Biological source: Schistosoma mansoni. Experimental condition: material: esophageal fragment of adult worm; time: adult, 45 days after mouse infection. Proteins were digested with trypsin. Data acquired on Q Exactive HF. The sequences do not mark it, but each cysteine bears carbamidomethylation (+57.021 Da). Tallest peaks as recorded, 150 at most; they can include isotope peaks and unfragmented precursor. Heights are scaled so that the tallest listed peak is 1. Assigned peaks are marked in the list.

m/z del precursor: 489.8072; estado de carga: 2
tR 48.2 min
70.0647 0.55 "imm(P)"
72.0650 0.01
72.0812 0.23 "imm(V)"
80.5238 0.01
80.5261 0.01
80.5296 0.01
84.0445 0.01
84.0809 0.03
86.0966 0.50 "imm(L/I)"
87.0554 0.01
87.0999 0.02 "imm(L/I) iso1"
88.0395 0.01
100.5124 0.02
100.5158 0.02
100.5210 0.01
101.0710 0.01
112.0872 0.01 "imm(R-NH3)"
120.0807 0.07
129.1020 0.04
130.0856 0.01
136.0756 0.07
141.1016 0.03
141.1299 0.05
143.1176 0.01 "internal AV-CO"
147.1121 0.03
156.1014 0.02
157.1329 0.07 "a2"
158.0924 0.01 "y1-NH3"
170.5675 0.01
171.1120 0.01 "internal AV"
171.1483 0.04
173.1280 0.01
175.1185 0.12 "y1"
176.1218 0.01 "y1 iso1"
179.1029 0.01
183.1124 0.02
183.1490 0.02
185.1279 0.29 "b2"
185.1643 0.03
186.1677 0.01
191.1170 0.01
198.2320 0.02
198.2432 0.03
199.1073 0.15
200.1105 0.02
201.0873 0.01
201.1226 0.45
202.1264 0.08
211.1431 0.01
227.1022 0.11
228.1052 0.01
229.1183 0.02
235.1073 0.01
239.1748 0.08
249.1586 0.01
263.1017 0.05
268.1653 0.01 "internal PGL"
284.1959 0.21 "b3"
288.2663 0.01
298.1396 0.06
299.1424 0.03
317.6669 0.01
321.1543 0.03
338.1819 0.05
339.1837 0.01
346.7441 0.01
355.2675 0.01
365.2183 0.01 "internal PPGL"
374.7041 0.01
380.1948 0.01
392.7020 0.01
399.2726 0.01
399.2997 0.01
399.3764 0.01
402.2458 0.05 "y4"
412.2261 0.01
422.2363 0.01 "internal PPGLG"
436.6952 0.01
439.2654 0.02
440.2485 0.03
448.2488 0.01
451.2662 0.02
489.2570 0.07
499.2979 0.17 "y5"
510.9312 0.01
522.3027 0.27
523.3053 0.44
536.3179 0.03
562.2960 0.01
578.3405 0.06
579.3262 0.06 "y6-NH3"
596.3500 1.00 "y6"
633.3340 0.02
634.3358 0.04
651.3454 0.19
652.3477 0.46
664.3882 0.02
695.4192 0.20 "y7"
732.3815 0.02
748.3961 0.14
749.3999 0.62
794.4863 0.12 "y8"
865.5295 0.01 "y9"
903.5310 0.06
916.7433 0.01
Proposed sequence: LAVVPPGLGR
ID confidence: 99%
Modified residues: none; Calculated monoisotopic mass: 977.6022 Da; From protein: NADH-ubiquinone oxidoreductase 75 kDa subunit, mitochondrial (A0A3Q0KEP5); Residues: 651-660; Neutral mass: 977.600 Da
Further peaks fit a co-eluting peptide: DIPEALYR/2 at m/z 488.76, with 229.1183 -> b2, 338.1819 -> y2, 451.2662 -> y3, 522.3027 -> y4, 651.3454 -> y5, 748.3961 -> y6